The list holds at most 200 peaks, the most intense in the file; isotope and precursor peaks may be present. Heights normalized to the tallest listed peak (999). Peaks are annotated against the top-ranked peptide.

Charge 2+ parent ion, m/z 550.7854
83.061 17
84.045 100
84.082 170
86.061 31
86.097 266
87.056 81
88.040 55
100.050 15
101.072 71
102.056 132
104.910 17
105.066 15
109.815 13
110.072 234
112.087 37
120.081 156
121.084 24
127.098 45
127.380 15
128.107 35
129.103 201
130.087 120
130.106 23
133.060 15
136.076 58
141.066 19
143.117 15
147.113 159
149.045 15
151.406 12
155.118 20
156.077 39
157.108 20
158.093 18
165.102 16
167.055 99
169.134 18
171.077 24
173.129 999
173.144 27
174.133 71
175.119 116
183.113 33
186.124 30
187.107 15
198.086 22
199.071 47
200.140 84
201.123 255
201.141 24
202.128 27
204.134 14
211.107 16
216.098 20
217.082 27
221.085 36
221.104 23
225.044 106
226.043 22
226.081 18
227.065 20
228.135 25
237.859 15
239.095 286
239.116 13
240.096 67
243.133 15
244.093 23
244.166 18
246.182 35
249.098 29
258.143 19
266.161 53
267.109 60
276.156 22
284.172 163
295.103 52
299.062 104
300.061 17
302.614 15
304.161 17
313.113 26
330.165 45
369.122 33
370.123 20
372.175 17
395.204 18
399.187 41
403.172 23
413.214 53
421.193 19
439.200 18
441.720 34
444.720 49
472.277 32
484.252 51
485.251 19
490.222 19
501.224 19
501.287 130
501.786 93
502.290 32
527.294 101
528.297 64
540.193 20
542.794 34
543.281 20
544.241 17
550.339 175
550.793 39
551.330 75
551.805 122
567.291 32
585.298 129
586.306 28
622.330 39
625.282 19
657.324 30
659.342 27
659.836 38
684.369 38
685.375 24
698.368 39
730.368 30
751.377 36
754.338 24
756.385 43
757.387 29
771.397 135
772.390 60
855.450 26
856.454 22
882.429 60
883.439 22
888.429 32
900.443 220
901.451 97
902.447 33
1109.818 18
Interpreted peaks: 84.045 imm E-H2O, 84.082 imm K-NH3, 86.097 imm L/I, 102.056 imm E, 110.072 imm H, 129.103 y1-H2O, 130.087 y1-NH3, 130.106 y1-H2O iso1, 147.113 y1, 173.129 a2, 174.133 a2 iso1, 183.113 b2-H2O, 187.107 SV internal, 199.071 ES-H2O internal, 201.123 b2, 202.128 b2 iso1, 217.082 ES internal, 239.116 EH-CO internal, 243.133 IE internal, 249.098 EH-H2O internal, 266.161 y2-H2O, 267.109 EH internal, 284.172 y2, 330.165 b3, 395.204 y3-H2O, 399.187 b4-H2O, 413.214 y3, 441.720 y8-H2O^2+, 484.252 y4, 485.251 y4 iso1, 567.291 y5-H2O, 585.298 y5, 586.306 y5 iso1, 684.369 y6, 685.375 y6 iso1, 771.397 y7, 882.429 y8-H2O, 883.439 y8-H2O iso1, 900.443 y8, 901.451 y8 iso1, 902.447 y8 iso2
Peptide call: SIESVTAEHK
Probability: 0.99
Modified residues: none; Chemical formula: C46H77N13O18; Monoisotopic mass: 1099.5510 Da; Cleavages seen: 8 of 9; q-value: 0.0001; Neutral mass: 1099.556 Da; Order not shown by the fragments: S1-I2

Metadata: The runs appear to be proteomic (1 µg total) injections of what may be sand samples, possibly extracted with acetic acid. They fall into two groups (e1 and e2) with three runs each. Proteolysis: trypsin. The peptide ions were fragmented by HCD.